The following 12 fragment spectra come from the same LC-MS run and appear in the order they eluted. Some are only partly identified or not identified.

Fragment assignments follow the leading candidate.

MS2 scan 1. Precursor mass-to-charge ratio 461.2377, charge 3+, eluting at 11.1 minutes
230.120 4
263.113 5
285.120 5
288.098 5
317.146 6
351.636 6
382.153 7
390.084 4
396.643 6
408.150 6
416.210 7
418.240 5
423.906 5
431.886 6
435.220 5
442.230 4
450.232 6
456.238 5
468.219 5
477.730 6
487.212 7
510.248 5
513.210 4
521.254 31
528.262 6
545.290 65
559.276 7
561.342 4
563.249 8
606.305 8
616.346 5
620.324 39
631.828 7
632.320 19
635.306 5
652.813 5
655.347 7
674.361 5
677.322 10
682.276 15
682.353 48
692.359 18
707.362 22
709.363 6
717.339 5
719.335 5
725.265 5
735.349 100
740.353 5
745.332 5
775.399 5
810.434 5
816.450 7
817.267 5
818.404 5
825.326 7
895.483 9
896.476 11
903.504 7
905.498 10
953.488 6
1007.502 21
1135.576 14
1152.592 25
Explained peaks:
545.290 y4
682.353 y5 +H
896.476 y7 +TL
1152.592 y9 +QQ
528.262 y4-NH3
1007.502 y8-NH3
1135.576 y9-NH3
631.828 y10-H2O^2+
632.320 y10-NH3^2+
468.219 b4-H2O
Sequences that fit:
1. TQQQTLHPSWR - 70%
Precursor neutral mass: 1380.691 Da

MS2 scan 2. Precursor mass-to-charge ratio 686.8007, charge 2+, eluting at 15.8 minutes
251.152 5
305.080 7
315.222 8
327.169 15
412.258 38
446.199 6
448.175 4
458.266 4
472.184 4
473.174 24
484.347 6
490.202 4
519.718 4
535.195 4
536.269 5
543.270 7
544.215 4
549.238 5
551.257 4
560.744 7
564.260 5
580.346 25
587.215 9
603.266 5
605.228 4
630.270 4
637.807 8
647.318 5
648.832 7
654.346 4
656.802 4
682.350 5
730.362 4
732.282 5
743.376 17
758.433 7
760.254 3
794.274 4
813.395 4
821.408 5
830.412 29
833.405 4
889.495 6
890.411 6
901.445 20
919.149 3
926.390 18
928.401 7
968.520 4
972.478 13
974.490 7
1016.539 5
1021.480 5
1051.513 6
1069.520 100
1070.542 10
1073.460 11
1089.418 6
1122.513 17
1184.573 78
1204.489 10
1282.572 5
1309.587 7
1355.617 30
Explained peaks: none made
Sequences that fit: unassigned
Precursor neutral mass: 1371.587 Da

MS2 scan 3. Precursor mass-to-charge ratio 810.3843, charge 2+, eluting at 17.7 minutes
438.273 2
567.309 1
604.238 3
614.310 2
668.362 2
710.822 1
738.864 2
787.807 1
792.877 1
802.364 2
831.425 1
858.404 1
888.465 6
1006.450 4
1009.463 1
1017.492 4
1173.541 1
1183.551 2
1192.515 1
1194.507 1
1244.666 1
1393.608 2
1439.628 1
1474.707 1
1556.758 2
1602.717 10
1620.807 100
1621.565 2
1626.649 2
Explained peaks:
1006.450 y8
1192.515 y10 +GE
614.310 b6
858.404 b8 +PM[Oxidation]
Sequences that fit:
1. LLNSGEPM[Oxidation]SEEELR - 85%
Share of listed intensity explained: 5%
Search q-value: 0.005
Precursor neutral mass: 1618.754 Da

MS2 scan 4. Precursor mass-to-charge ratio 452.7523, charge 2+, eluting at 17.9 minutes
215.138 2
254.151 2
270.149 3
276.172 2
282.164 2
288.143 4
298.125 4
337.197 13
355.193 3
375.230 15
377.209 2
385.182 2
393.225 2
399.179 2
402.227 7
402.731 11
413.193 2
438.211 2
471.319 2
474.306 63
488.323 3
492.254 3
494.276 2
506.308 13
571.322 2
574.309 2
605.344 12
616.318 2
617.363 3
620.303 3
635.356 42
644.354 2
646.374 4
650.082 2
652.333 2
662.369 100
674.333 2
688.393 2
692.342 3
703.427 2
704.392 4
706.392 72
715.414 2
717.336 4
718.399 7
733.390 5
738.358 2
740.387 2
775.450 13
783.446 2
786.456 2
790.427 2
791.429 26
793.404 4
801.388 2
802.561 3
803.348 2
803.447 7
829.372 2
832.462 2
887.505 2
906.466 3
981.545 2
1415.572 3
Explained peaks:
276.172 y2 +TR
375.230 y3 +V
474.306 y4 +V
605.344 y5 +M
662.369 y6 +G
775.450 y7 +L
644.354 y6-H2O
413.193 b4-H2O
215.138 a2
Sequences that fit:
1. ELGMVVTR - 98%
Share of listed intensity explained: 40%
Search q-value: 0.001
Precursor neutral mass: 903.490 Da

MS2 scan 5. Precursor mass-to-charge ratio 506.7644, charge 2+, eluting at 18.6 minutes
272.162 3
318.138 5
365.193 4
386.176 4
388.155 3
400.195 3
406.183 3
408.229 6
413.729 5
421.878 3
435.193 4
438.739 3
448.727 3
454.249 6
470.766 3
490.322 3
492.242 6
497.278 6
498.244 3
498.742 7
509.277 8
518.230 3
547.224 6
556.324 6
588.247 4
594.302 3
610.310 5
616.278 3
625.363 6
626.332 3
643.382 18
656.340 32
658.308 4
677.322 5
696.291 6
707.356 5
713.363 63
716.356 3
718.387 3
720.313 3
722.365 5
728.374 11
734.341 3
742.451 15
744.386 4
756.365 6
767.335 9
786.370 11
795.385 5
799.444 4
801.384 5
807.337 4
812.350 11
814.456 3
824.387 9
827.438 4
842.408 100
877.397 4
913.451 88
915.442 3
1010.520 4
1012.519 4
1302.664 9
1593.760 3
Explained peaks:
408.229 y3 +FNK
509.277 y4 +T
656.340 y5 +F
713.363 y6 +G
842.408 y7 +E
913.451 y8 +A
492.242 y4-NH3
824.387 y7-H2O
734.341 b7-H2O
272.162 a3
498.244 parent-NH3^2+
1012.519 parent
435.193 internal EGFT
Sequences that fit:
1. VAEGFTFNK - 98%
Share of listed intensity explained: 55%
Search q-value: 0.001
Precursor neutral mass: 1011.514 Da

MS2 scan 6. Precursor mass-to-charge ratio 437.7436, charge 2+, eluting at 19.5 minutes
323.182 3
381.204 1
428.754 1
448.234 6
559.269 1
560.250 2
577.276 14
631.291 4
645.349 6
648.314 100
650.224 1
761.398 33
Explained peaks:
448.234 y3 +SWR
577.276 y4 +E
648.314 y5 +A
761.398 y6 +L
381.204 y6^2+
559.269 y4-H2O
560.250 y4-NH3
631.291 y5-NH3
Sequences that fit:
1. LLAESWR - 95%
Share of listed intensity explained: 94%
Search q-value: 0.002
Precursor neutral mass: 873.473 Da

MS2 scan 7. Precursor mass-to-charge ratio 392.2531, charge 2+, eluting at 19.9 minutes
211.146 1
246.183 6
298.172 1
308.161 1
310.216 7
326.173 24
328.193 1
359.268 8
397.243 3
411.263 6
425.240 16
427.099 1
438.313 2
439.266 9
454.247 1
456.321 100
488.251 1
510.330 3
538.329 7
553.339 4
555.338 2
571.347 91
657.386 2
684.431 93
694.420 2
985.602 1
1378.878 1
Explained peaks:
246.183 y2 +VK
359.268 y3 +L
456.321 y4 +P
571.347 y5 +D
684.431 y6 +I
328.193 b3 +VID
425.240 b4 +P
538.329 b5 +L
438.313 y4-H2O
553.339 y5-H2O
510.330 a5
211.146 internal PL
310.216 internal PLV
326.173 internal IDP
Sequences that fit:
1. VIDPLVK - 95%
Share of listed intensity explained: 92%
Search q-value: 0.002
Precursor neutral mass: 782.492 Da

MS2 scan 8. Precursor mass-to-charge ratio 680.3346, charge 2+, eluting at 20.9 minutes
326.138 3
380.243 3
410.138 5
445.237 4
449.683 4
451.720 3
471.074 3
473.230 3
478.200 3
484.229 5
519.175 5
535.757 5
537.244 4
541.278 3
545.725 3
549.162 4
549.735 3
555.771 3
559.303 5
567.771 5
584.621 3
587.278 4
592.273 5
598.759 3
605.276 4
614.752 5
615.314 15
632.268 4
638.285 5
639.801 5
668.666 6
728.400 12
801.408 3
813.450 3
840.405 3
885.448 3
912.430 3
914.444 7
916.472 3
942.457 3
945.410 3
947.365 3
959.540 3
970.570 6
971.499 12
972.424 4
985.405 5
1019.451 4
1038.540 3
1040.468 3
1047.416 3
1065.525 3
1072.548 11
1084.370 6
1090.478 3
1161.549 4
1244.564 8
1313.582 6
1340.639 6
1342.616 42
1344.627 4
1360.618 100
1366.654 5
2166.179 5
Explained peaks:
615.314 y6
728.400 y7 +L
971.499 y9 +GW
1072.548 y10 +T
632.268 b6
Sequences that fit:
1. ASETGWLEANPGK - 75%
Precursor neutral mass: 1358.655 Da

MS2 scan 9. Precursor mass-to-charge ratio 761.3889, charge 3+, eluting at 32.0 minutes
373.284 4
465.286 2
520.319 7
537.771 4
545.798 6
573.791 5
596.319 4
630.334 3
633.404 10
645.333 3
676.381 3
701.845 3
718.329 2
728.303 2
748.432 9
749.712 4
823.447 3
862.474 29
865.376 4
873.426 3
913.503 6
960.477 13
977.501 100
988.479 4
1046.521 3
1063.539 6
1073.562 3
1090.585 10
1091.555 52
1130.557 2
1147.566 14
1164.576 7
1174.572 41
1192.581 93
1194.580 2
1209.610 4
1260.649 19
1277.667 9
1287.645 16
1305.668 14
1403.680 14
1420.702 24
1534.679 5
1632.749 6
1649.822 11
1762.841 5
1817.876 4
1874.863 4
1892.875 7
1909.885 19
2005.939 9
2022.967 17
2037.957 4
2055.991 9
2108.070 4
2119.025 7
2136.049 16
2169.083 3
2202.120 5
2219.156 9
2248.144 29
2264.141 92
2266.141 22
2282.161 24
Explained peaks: none made
Sequences that fit: no peptide assigned
Precursor neutral mass: 2281.145 Da

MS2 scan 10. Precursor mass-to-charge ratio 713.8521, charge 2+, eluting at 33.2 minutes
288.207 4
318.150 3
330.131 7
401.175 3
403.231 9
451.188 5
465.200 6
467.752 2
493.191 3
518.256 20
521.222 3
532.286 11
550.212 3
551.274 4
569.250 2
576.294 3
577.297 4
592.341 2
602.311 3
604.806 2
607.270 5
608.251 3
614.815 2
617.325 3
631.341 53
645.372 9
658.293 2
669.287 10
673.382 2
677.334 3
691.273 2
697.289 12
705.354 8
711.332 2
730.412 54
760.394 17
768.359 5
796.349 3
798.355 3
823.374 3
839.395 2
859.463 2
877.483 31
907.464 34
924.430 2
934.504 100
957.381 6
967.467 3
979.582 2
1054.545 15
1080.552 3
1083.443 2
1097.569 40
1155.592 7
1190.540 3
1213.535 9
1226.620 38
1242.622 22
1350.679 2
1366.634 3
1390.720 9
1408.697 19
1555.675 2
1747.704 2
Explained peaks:
288.207 y2 +IR
403.231 y3 +D
934.504 y8
467.752 y8^2+
1097.569 y9 +Y
1226.620 y10 +E
330.131 b3 +AEE
493.191 b4 +Y
1080.552 y9-NH3
604.806 y10-H2O^2+
465.200 a4
Sequences that fit:
1. AEEYDFVLGDIR - 40%
Precursor neutral mass: 1425.690 Da

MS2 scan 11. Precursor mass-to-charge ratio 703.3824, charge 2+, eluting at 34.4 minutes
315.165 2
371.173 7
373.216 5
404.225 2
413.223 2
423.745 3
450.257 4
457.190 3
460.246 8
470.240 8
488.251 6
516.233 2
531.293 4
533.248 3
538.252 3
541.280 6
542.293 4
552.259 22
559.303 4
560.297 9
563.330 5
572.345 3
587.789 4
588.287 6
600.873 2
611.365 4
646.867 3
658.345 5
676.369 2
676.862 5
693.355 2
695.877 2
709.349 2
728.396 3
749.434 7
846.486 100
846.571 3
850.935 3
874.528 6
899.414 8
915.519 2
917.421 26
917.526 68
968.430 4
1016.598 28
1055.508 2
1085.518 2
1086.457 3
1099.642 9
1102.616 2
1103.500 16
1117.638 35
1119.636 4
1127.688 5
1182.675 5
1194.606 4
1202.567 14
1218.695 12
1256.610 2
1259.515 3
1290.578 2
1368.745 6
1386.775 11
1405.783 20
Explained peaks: none made
Sequences that fit: unidentified
Precursor neutral mass: 1404.750 Da
Seems to contain ions of: WTTVAPSVLFQR (2+), giving b4 488.251, y4 563.330, y6 749.434, y7 846.486, y8 917.526, y10 1117.638

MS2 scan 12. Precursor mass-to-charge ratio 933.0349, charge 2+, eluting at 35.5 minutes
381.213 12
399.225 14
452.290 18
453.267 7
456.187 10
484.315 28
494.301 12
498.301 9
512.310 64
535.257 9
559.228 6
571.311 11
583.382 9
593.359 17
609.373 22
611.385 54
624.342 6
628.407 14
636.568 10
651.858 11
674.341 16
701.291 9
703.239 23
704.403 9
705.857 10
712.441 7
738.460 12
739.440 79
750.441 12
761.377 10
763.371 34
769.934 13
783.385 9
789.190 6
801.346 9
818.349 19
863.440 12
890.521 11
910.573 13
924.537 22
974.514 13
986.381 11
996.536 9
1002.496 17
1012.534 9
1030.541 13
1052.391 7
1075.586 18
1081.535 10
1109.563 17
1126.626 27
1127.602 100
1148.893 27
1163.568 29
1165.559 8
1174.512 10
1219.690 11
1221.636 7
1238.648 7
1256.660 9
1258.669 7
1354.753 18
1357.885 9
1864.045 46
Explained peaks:
1126.626 y11
399.225 b4
512.310 b5 +I
611.385 b6 +V
739.440 b7 +Q
1219.690 b12
571.311 y5-H2O
1012.534 y10-NH3
1109.563 y11-NH3
381.213 b4-H2O
494.301 b5-H2O
593.359 b6-H2O
484.315 a5
583.382 a6
Sequences that fit:
1. GLLDIVQPGVLNGEDVVK - 45%
Precursor neutral mass: 1864.055 Da

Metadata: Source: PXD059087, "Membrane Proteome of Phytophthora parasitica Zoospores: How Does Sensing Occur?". Sample from Phytophthora nicotianae. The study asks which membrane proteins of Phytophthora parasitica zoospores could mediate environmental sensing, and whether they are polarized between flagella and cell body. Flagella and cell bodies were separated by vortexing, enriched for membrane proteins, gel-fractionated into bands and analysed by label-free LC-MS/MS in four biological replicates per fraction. Experimental condition: material: zoospore flagella membrane fraction; time: zoospore stage; medium: V8 liquid medium, then 2% water agar for 7 days, zoospores released in water; extract: membrane-enriched (Mem-PER), SDS-PAGE gel band in-gel tryptic digest. For digestion, trypsin was used. For these measurements the instrument was timsTOF Pro.